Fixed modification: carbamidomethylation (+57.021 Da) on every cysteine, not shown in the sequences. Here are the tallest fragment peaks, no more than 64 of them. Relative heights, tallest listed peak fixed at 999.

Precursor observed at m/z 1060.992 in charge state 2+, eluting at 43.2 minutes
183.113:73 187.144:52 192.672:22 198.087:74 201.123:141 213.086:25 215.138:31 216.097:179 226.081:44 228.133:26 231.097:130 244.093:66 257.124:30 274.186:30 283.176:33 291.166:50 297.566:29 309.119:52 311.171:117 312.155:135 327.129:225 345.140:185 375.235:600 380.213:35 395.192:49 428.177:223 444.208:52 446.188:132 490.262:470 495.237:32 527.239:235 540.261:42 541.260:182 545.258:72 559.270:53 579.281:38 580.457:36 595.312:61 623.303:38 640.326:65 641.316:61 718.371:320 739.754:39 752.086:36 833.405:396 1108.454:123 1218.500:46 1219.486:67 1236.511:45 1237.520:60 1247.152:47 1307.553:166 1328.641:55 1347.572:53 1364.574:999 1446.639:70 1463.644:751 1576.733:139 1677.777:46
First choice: VTENTIVGAQCDDLDDTVR
Estimated probability: 0.99
Mods: only the fixed ones; Elemental formula: C85H141N25O36S; Monoisotopic mass: 2119.9692 Da; Explained intensity: 82%; Bond coverage: 13 of 18; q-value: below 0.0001; Protein: Cilia- and flagella-associated protein 43 (LMXM_30_3150, E9B2B6); Protein's organism: Leishmania mexicana; Neutral mass: 2119.969 Da; Residues the ladder does not order: V1-T2, E3-N4, C11-D12, L14-D15, V18-R19
Assignments: b2-H2O+ = 183.113 | int TI-CO = 187.144 | int NT-H2O = 198.087 | b2+ = 201.123 | int TE-H2O = 213.086 | int TI = 215.138 | int NT = 216.097 | int EN-H2O = 226.081 | int VGA = 228.133 | int TE = 231.097 | int EN = 244.093 | int GAQ = 257.124 | y2+ = 274.186 | b3-H2O+ = 312.155 | int TEN-H2O = 327.129 | int TEN = 345.140 | y3+ = 375.235 | b4+ = 444.208 | int TENT = 446.188 | y4+ = 490.262 | b5-H2O+ = 527.239 | b5+ = 545.258 | b6-H2O+ = 640.326 | b6-NH3+ = 641.316 | y6+ = 718.371 | y7+ = 833.405 | y9+ = 1108.454 | y10-H2O+ = 1218.500 | y10-NH3+ = 1219.486 | y10+ = 1236.511 | y10+ isotope = 1237.520 | y11+ = 1307.553 | y12+ = 1364.574 | y13+ = 1463.644 | y14+ = 1576.733 | y15+ = 1677.777

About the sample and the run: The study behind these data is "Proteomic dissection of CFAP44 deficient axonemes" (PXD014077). The specimen is from Leishmania mexicana MHOM/GT/2001/U1103. The study asks how loss of the axonemal protein CFAP44 changes the protein composition of the Leishmania mexicana flagellar axoneme. Flagellar skeletons were purified from CFAP44 knockout promastigotes and the parental Cas9 T7 line and compared by label-free quantitative proteomics. Sample conditions: strain: MHOM/GT/2001/U1103 Cas9 T7; material: flagellar skeletons (axonemes) of promastigotes; genotype: parental (Cas9 T7); extract: detergent- and salt-insoluble flagellar skeleton fraction. Digestion enzyme: trypsin. The instrument in this experiment was Q Exactive; ions were fragmented by HCD.